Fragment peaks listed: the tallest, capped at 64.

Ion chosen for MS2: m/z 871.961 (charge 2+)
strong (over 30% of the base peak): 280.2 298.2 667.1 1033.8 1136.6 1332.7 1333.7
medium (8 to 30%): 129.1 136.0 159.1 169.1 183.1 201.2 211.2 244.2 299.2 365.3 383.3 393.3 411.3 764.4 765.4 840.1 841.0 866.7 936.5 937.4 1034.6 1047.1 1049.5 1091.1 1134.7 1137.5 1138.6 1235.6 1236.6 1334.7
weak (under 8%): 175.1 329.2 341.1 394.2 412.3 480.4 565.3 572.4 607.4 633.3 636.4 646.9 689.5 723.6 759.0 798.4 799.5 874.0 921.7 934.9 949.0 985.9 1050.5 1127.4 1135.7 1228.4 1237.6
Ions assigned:
* 175.1 = y1
* 365.3 = y3
* 565.3 = y5
* 636.4 = y6
* 764.4 = y7
* 936.5 = y9
* 1049.5 = y10
* 1136.6 = y11
* 1235.6 = y12
* 1332.7 = y13
* 667.1 = y13++
* 723.6 = y14++
* 211.2 = b2
* 298.2 = b3
* 411.3 = b4
* 607.4 = b6
* 280.2 = b3-H2O
* 393.3 = b4-H2O
* 183.1 = a2
* 383.3 = a4
* 480.4 = a5
* 394.2 = b4-H2O isotope
* 412.3 = b4 isotope
* 765.4 = y7 isotope
* 937.4 = y9 isotope
* 1050.5 = y10 isotope
* 1137.5 = y11 isotope
* 1236.6 = y12 isotope
* 1333.7 = y13 isotope
Leading candidate: PLSLPVSLGDQASISCR
Match probability: 0.99
Chemical formula: C74H127N21O25S
Theoretical neutral mass: 1741.9033 Da
Backbone bonds with an ion: 12 of 16
Residues the ladder does not order: P1-L2, G9-D10, S13-I14, S15-C16

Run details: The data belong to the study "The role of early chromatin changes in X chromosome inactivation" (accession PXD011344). The material is from Mus musculus. Recorded for this sample: strain: TX1072 female embryonic stem cell line or derived clone; material: embryonic stem cell nuclear extract; extract: anti-FLAG immunoprecipitation, on-bead digest. Protease: trypsin. Instrument: Orbitrap Fusion, HCD. Fragment m/z values are accurate only to about 0.5.